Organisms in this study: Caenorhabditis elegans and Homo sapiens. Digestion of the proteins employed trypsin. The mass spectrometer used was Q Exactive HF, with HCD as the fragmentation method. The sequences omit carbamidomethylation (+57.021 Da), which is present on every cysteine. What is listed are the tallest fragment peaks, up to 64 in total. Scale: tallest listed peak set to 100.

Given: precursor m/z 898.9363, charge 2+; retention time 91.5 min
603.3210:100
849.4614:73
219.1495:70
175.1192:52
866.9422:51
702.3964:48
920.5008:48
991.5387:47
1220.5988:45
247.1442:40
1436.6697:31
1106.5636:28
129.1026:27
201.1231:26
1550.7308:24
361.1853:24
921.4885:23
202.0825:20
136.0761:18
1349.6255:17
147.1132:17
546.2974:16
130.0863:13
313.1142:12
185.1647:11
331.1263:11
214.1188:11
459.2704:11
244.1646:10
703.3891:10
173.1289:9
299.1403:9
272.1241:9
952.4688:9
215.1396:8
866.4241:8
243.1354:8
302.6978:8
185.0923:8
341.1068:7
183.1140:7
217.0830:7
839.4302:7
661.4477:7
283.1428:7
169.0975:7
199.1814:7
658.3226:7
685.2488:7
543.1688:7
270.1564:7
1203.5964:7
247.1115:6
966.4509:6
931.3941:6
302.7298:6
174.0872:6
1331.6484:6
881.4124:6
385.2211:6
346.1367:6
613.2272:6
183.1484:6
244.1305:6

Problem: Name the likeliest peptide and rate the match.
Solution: FVNSENDAAFVGSGNIR
Est. probability: 0.99

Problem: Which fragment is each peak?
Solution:
174.0872	int. NS-CO
175.1192	y(1)
202.0825	int. NS
214.1188	int. VN
217.0830	int. SE
219.1495	a(2)
244.1305	int. VGS
247.1442	b(2)
313.1142	int. NSE-H2O
331.1263	int. NSE
361.1853	b(3)
385.2211	y(3)-NH3
459.2704	y(4)
546.2974	y(5)
603.3210	y(6)
702.3964	y(7)
849.4614	y(8)
920.5008	y(9)
931.3941	b(9)-NH3
991.5387	y(10)
1106.5636	y(11)
1203.5964	y(12)-NH3
1220.5988	y(12)
1331.6484	y(13)-H2O
1349.6255	y(13)
1436.6697	y(14)
1550.7308	y(15)

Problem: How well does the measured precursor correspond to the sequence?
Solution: The calculated m/z equals 898.9317; accordingly, the error equals +5.1 ppm.

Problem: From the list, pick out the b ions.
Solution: b2 and b3.

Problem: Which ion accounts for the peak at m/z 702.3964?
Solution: Identity of m/z 702.3964: y(7) - the last 7 residues (VGSGNIR), charge 1+.

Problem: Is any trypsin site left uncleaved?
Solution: The peptide contains none.